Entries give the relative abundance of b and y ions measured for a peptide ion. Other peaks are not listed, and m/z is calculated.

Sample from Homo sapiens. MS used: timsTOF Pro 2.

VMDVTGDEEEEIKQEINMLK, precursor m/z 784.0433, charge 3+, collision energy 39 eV
- 260.197=86.3 <y2>
- 346.143=70.9 <b3>
- 505.280=72.7 <y4>
- 718.308=63.2 <b7>
- 874.425=10.3 <y14(2+)>
- 875.466=63.2 <y7>
- 902.935=84.6 <y15(2+)>
- 953.459=59.8 <y16(2+)>
- 1002.993=98.3 <y17(2+)>
- 1003.560=100.0 <y8>
- 1060.507=71.8 <y18(2+)>
- 1126.027=54.7 <y19(2+)>

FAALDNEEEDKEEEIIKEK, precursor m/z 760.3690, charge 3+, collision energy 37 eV
- 290.150=69.0 <b3>
- 759.461=43.4 <y6>
- 760.823=63.7 <b13(2+)>
- 825.344=58.4 <b14(2+)>
- 938.937=57.5 <y15(2+)>
- 995.479=74.3 <y16(2+)>
- 1017.546=38.9 <y8>
- 1030.997=100.0 <y17(2+)>
- 1066.516=31.9 <y18(2+)>
- 1066.997=46.9 <b18(2+)>

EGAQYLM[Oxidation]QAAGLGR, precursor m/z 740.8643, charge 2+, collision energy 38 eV
- 345.224=70.6 <y3>
- 402.246=76.5 <y4>
- 473.283=100.0 <y5>
- 672.379=52.9 <y7>
- 819.414=45.9 <y8>
- 932.498=48.2 <y9>
- 1095.562=72.9 <y10>

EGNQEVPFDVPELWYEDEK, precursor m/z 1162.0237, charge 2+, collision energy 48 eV
- 276.155=48.0 <y2>
- 429.173=47.2 <b4>
- 520.225=33.1 <y4>
- 558.215=100.0 <b5>
- 657.284=69.3 <b6>
- 683.288=52.7 <y5>
- 869.368=55.9 <y6>
- 901.405=47.2 <b8>
- 982.452=33.9 <y7>
- 1016.432=30.7 <b9>
- 1111.494=44.9 <y8>
- 1115.500=52.7 <b10>
- 1208.547=18.9 <y9>
- 1212.553=36.2 <b11>
- 1307.615=37.8 <y10>
- 1422.642=14.2 <y11>
- 1454.680=37.0 <b13>
- 1666.764=66.9 <y13>

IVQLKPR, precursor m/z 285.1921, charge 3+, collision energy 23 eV
- 272.172=78.8 <y2>
- 370.742=77.3 <y6(2+)>
- 400.267=73.5 <y3>
- 513.351=100.0 <y4>
- 641.409=43.9 <y5>

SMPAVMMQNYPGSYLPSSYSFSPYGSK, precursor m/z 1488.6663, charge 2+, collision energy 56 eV
- 551.282=68.3 <y5>
- 638.314=91.5 <y6>
- 872.415=92.7 <y8>
- 876.378=61.0 <b8>
- 990.421=11.0 <b9>
- 1122.510=74.4 <y10>
- 1153.484=100.0 <b10>
- 1306.595=63.4 <y12>
- 1307.558=56.1 <b12>
- 1394.590=12.2 <b13>

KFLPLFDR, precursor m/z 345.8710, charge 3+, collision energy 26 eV
- 290.146=54.4 <y2>
- 389.255=53.8 <b3>
- 437.214=100.0 <y3>
- 486.307=41.8 <b4>
- 550.298=44.3 <y4>
- 760.435=5.7 <y6>

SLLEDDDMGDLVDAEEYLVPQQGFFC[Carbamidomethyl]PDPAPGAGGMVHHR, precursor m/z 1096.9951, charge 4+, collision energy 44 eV
- 314.207=39.2 <b3>
- 443.250=46.8 <b4>
- 449.237=23.6 <y3>
- 509.754=38.4 <y10(2+)>
- 558.277=35.4 <b5>
- 593.799=30.0 <y12(2+)>
- 673.304=19.4 <b6>
- 699.838=54.4 <y14(2+)>
- 779.854=32.9 <y15(2+)>
- 788.331=26.2 <b7>
- 793.389=22.4 <y7>
- 853.388=38.4 <y16(2+)>
- 919.371=26.2 <b8>
- 926.922=29.1 <y17(2+)>
- 955.433=34.6 <y18(2+)>
- 1018.500=35.0 <y10>
- 1083.491=27.9 <y20(2+)>
- 1091.420=22.4 <b10>
- 1132.018=100.0 <y21(2+)>
- 1181.552=46.8 <y22(2+)>
- 1186.590=30.4 <y12>
- 1204.504=28.3 <b11>
- 1238.094=39.7 <y23(2+)>
- 1303.572=30.4 <b12>
- 1384.147=43.5 <y25(2+)>
- 1448.668=35.0 <y26(2+)>
- 1541.700=12.2 <y28(2+)>

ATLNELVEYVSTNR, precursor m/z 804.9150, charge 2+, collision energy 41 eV
- 286.176=36.4 <b3>
- 390.210=25.6 <y3>
- 477.242=50.6 <y4>
- 529.262=82.4 <b5>
- 576.310=72.2 <y5>
- 642.346=39.8 <b6>
- 739.373=76.1 <y6>
- 741.414=28.4 <b7>
- 868.416=100.0 <y7>
- 870.457=63.1 <b8>
- 967.484=88.6 <y8>
- 1033.520=34.7 <b9>
- 1080.568=62.5 <y9>
- 1132.589=24.4 <b10>
- 1209.611=13.1 <y10>
- 1323.654=35.2 <y11>